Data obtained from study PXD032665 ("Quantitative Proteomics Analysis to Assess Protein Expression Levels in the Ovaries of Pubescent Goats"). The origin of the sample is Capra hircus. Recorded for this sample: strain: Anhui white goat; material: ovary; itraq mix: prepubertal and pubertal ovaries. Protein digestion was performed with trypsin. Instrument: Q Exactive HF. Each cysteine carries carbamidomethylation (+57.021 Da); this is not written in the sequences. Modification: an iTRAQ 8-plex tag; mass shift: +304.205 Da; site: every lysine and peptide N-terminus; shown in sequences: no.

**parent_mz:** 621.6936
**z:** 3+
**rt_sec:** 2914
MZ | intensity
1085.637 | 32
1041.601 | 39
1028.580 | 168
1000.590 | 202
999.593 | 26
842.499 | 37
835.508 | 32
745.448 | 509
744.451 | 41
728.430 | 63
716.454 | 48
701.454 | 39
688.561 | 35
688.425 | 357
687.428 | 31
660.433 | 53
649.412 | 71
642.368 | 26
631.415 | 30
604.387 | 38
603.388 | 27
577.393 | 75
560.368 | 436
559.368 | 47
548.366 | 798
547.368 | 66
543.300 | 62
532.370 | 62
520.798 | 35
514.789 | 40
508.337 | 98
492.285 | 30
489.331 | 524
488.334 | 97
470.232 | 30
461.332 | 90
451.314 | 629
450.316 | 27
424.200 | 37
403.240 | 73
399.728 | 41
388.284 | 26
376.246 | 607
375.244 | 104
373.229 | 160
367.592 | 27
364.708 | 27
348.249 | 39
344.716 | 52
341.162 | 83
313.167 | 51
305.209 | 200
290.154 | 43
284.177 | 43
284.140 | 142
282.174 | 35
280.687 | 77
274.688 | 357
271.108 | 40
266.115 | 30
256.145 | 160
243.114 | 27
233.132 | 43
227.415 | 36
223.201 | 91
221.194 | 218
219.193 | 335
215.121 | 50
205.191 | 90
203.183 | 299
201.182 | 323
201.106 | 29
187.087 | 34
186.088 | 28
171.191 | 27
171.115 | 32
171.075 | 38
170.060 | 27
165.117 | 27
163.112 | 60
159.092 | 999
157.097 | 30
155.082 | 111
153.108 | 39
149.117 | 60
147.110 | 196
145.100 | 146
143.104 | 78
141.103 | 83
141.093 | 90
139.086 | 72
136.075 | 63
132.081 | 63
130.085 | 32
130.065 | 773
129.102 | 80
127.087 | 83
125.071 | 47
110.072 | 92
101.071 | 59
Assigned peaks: imm Q 101.071; GP-CO internal 127.087; GP internal 155.082; imm W 159.092; QG internal 186.088; PW-CO internal 256.145; y(2)++ 274.688; PW internal 284.140; intact tag 305.209; a(1) 348.249; b(1) 376.246; y(1) 451.314; a(2) 461.332; b(2) 489.331; a(3) 532.370; y(2) 548.366; b(3) 560.368; y(3) 649.412; a(4) 660.433; b(4) 688.425; b(5)-NH3 728.430; b(5) 745.448; b(6) 842.499; b(7) 1028.580
Possible identities:
- ALAQGPWWTPK	high, 99%
Modified residues: only the fixed ones | Calculated monoisotopic mass: 1862.0664 Da | Backbone bonds with an ion: 10 of 10 | Order not fixed by the main ion series: none